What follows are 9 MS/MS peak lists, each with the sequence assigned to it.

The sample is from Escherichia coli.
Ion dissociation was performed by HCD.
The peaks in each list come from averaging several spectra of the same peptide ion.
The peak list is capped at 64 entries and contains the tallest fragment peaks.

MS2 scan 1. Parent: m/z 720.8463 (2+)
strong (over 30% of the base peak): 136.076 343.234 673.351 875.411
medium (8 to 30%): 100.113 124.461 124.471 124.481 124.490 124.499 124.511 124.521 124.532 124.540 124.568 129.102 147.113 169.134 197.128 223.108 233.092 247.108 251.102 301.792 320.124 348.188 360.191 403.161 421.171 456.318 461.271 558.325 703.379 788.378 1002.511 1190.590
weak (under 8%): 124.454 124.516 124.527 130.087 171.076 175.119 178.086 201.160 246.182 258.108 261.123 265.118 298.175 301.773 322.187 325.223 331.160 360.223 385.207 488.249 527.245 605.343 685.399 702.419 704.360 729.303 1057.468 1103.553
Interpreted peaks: 147.113 y1 +K, 246.182 y2 +V, 360.223 y3 +N, 461.271 y4 +T, 673.351 y6 +PD, 788.378 y7 +D, 875.411 y8 +S, 1002.511 y9 +I[Methyl], 1103.553 y10 +T, 1190.590 y11 +S, 251.102 b2 +YS, 129.102 y1-H2O, 130.087 y1-NH3, 233.092 b2-H2O, 320.124 b3-H2O, 421.171 b4-H2O, 223.108 a2, 527.245 int PDTNV, 136.076 Imm-Y
Candidates:
1) YSSTI[Methyl]SDPDTNVK (very strong, 99%)
Chemical formula: C61H97N15O25
From protein: 2-oxoglutarate dehydrogenase E1 component (sucA, P0AFG3)
Taxon: Escherichia coli

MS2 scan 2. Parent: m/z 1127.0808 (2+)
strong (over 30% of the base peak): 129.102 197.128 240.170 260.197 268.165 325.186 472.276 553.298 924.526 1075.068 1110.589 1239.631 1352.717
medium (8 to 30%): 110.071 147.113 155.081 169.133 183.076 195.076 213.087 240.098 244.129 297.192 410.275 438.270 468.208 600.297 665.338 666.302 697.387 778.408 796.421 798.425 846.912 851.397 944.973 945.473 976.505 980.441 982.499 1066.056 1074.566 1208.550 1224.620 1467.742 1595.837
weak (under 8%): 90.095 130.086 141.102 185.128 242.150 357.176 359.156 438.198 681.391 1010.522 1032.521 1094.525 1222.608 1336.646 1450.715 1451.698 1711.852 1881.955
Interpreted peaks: 147.113 y1 +K, 260.197 y2 +I, 472.276 y4 +PD, 697.387 y6 +PQ, 924.526 y8 +AR, 1110.589 y10 +GE, 1239.631 y11 +E, 1352.717 y12 +I, 1467.742 y13 +D, 1595.837 y14 +K, 798.425 y14(2+), 976.505 y18(2+), 129.102 y1-H2O, 130.086 y1-NH3, 1222.608 y11-NH3, 1450.715 y13-NH3, 242.150 int AGI, 357.176 int AGID, 359.156 int DKD, 438.198 int PQPD, 1451.698 y13-NH3 M+1
Candidates:
1) IM[Carbamidomethyl]AGIDKDIEGEARPQPDIK (strong, 95%)
Chemical formula: C96H161N27O33S
From protein: Energy-dependent translational throttle protein EttA (ettA, P0A9W3)
Taxon: Escherichia coli

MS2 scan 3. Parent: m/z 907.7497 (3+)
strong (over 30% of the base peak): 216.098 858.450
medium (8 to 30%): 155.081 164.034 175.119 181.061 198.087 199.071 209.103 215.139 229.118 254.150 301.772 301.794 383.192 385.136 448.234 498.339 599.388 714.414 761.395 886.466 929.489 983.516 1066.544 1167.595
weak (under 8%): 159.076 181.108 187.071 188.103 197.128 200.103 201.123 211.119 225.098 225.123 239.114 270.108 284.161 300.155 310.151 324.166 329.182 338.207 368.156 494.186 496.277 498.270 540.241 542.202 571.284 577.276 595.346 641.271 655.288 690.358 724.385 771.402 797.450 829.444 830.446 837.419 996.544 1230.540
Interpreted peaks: 175.119 y1 +R, 448.234 y3 +LC[Carbamidomethyl], 577.276 y4 +E, 690.358 y5 +I, 761.395 y6 +A, 858.450 y7 +P, 929.489 y8 +A, 1066.544 y9 +H, 1167.595 y10 +T, 771.402 y14(2+), 216.098 b2 +SQ, 329.182 b3 +I, 198.087 b2-H2O, 199.071 b2-NH3, 188.103 a2, 159.076 int DA-CO, 181.108 int HA-CO, 187.071 int DA, 197.128 int IT-H2O, 201.123 int ID-CO, 209.103 int HA, 211.119 int TH-CO, 215.139 int IT, 229.118 int ID, 239.114 int TH, 300.155 int IDA, 310.151 int THA
Candidates:
1) SQIDAMS[Phospho]HVMFGGITHAPAIELC[Carbamidomethyl]R (strong, 95%)
Chemical formula: C113H182N33O37PS3
From protein: Adenosylmethionine-8-amino-7-oxononanoate aminotransferase (bioA, P12995)
Taxon: Escherichia coli

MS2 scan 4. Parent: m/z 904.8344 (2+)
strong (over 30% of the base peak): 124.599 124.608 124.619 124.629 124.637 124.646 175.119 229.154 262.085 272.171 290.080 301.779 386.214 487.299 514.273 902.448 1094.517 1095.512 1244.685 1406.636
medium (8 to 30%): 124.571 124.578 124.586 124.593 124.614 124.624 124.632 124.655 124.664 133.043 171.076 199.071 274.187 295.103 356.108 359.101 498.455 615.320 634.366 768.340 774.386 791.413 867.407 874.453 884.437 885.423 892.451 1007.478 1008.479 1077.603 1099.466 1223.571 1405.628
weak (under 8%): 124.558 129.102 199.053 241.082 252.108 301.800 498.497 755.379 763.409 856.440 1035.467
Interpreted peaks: 175.119 y1 +R, 274.187 y2 +V, 487.299 y5 +GGV, 634.366 y6 +F, 763.409 y7 +E, 892.451 y8 +E, 1007.478 y9 +D, 290.080 b2 +C[Carbamidomethyl]E, 133.043 a1, 262.085 a2
Candidates:
1) C[Carbamidomethyl]ECNQS[Phospho]DEEFGGVVR (very strong, 99%)
Chemical formula: C68H106N21O31PS2
From protein: Anthranilate synthase component 1 (trpE, P00895)
Taxon: Escherichia coli

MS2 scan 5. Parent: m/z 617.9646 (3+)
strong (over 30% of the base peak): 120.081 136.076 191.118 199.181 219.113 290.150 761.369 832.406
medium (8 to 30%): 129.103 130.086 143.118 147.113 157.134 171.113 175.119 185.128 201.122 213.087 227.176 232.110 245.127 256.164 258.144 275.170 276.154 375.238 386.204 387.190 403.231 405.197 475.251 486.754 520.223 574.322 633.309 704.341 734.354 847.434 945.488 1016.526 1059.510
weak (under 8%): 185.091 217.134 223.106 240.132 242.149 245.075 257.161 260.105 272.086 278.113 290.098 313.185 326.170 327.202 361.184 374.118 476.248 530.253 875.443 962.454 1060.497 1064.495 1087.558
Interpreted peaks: 147.113 y1 +K, 275.170 y2 +Q, 475.251 y4 +AE, 574.322 y5 +V, 734.354 y6 +C[Carbamidomethyl], 847.434 y7 +I, 962.454 y8 +D, 1059.510 y9 +P, 530.253 y9(2+), 227.176 b2 +IL, 129.103 y1-H2O, 130.086 y1-NH3, 257.161 y2-H2O, 258.144 y2-NH3, 386.204 y3-H2O, 387.190 y3-NH3, 199.181 a2, 272.086 int SDS-H2O, 290.098 int SDS, 326.170 int PDI, 136.076 Imm-Y, 476.248 y4 M+1, 1060.497 y9 M+1
Candidates:
1) ILSDSYNPDIC[Carbamidomethyl]VAEQK (very strong, 99%)
Chemical formula: C79H126N20O29S
From protein: Glucans biosynthesis glucosyltransferase H (mdoH, P62517)
Taxon: Escherichia coli

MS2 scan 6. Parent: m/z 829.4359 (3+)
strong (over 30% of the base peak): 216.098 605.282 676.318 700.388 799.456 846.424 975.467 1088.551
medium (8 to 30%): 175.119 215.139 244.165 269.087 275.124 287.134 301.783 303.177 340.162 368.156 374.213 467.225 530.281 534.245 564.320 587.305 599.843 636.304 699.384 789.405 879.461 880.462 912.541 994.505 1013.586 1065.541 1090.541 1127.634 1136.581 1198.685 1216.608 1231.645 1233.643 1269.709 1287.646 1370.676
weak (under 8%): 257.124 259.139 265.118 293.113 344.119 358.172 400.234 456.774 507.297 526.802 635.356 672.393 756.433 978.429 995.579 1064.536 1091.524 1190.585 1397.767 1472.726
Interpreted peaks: 175.119 y1 +R, 303.177 y2 +Q, 374.213 y3 +A, 534.245 y4 +C[Carbamidomethyl], 605.282 y5 +A, 676.318 y6 +A, 789.405 y7 +L, 846.424 y8 +G, 975.467 y9 +E, 1088.551 y10 +I, 275.124 b2 +HH, 530.281 b5 +LAA, 587.305 b6 +G, 700.388 b7 +I, 799.456 b8 +V, 400.234 b8(2+), 912.541 b9 +L, 456.774 b9(2+), 1013.586 b10 +T, 507.297 b10(2+), 1127.634 b12 +GG, 564.320 b12(2+), 599.843 b13(2+) +A, 1269.709 b14 +A, 635.356 b14(2+), 636.304 y12-NH3(2+), 995.579 b10-H2O, 526.802 b11-H2O(2+), 672.393 a7, 215.139 int LT, 216.098 int TGG, 257.124 int GGAA, 287.134 int TGGA
Candidates:
1) HHLAAGIVLTGGAAQ[Deamidated]IEGLAAC[Carbamidomethyl]AQR (very strong, 99%)
Chemical formula: C106H176N34O33S
From protein: Cell division protein FtsA (ftsA, P0ABH0)
Taxon: Escherichia coli

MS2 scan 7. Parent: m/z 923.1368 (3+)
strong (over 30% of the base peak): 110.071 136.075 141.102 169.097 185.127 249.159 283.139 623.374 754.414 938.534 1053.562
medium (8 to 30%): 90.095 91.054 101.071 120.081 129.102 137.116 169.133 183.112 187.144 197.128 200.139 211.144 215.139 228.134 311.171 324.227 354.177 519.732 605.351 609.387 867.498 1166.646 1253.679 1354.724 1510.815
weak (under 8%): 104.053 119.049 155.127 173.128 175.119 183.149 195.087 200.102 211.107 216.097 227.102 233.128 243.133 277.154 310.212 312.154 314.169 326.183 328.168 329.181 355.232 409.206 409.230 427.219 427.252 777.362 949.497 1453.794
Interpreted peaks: 185.127 y1 +R[Label:13C(6)15N(4)], 314.169 y2 +E, 427.252 y3 +L, 623.374 y5 +PV, 754.414 y6 +M, 867.498 y7 +I, 938.534 y8 +A, 1053.562 y9 +D, 1166.646 y10 +I, 1253.679 y11 +S, 1354.724 y12 +T, 1453.794 y13 +V, 1510.815 y14 +G, 277.154 b2 +LY, 249.159 a2, 141.102 int PA-CO, 169.097 int PA, 169.133 int PV-CO, 195.087 int HG, 197.128 int PV, 215.139 int LE-CO, 216.097 int TN, 243.133 int LE, 283.139 int PAN, 310.212 int PVL, 328.168 int MPV, 354.177 int PANA, 104.053 Imm-M, 110.071 Imm-H, 136.075 Imm-Y
Candidates:
1) LYPANATTNSSHGVTSIDAIMPVLER[Label:13C(6)15N(4)] (very strong, 99%)
Chemical formula: C113[13C]6H193N29[15N]4O40S
From protein: Dihydroorotase (pyrC, P05020)
Taxon: Escherichia coli

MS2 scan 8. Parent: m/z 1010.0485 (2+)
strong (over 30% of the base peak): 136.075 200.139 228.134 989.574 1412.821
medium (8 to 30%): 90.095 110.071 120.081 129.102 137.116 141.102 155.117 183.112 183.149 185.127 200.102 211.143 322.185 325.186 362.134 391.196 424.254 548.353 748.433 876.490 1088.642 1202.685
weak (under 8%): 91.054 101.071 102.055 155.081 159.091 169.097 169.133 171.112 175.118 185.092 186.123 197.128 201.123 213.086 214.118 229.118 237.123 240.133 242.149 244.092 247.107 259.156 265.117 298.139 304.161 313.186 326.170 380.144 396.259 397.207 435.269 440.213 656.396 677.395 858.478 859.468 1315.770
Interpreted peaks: 185.127 y1 +R[Label:13C(6)15N(4)], 322.185 y2 +H, 435.269 y3 +L, 548.353 y4 +L, 677.395 y5 +E, 748.433 y6 +A, 876.490 y7 +Q, 989.574 y8 +L, 1088.642 y9 +V, 1202.685 y10 +N, 1315.770 y11 +L, 1412.821 y12 +P, 228.134 b2 +NI, 391.196 b3 +Y, 858.478 y7-H2O, 859.468 y7-NH3, 200.139 a2, 183.149 int PL-CO, 185.092 int DP-CO, 186.123 int NV-CO, 200.102 int QA, 211.143 int PL, 213.086 int DP, 214.118 int NV, 237.123 int YT-CO, 242.149 int LQ, 247.107 int YT-H2O, 265.117 int YT, 313.186 int LQA, 325.186 int PLN, 326.170 int DPL, 362.134 int YTD-H2O, 380.144 int YTD, 424.254 int PLNV, 440.213 int DPLN, 101.071 Imm-Q, 102.055 Imm-E, 110.071 Imm-H, 136.075 Imm-Y
Candidates:
1) NIYTDPLNVLQAELLHR[Label:13C(6)15N(4)] (very strong, 99%)
Chemical formula: C84[13C]6H145N21[15N]4O27
From protein: Phosphoenolpyruvate carboxylase (ppc, P00864)
Taxon: Escherichia coli

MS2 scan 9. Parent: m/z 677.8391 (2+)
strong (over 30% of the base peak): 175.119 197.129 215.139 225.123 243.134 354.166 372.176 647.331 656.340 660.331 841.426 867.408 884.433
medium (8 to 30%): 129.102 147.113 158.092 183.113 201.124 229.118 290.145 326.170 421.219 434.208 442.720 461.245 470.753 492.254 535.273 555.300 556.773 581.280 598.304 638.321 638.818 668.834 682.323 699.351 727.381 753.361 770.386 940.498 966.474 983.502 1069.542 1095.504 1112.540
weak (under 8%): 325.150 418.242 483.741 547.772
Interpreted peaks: 175.119 y1 +R, 290.145 y2 +D, 461.245 y3 +K[Carbamyl], 598.304 y4 +H, 699.351 y5 +T, 770.386 y6 +A, 884.433 y7 +N, 442.720 y7(2+), 983.502 y8 +V, 492.254 y8(2+), 1112.540 y9 +E, 556.773 y9(2+), 243.134 b2 +EL, 372.176 b3 +E, 158.092 y1-NH3, 581.280 y4-NH3, 682.323 y5-NH3, 753.361 y6-NH3, 867.408 y7-NH3, 434.208 y7-NH3(2+), 966.474 y8-NH3, 483.741 y8-NH3(2+), 1095.504 y9-NH3, 547.772 y9-H2O(2+), 225.123 b2-H2O, 354.166 b3-H2O, 638.321 b6-H2O, 215.139 a2, 668.834 prec-H2O(2+), 201.124 int EV-CO, 229.118 int EV
Candidates:
1) ELEVNATHK[Carbamyl]DR (very strong, 99%)
Chemical formula: C55H91N19O21
From protein: Aconitate hydratase A (acnA, P25516)
Taxon: Escherichia coli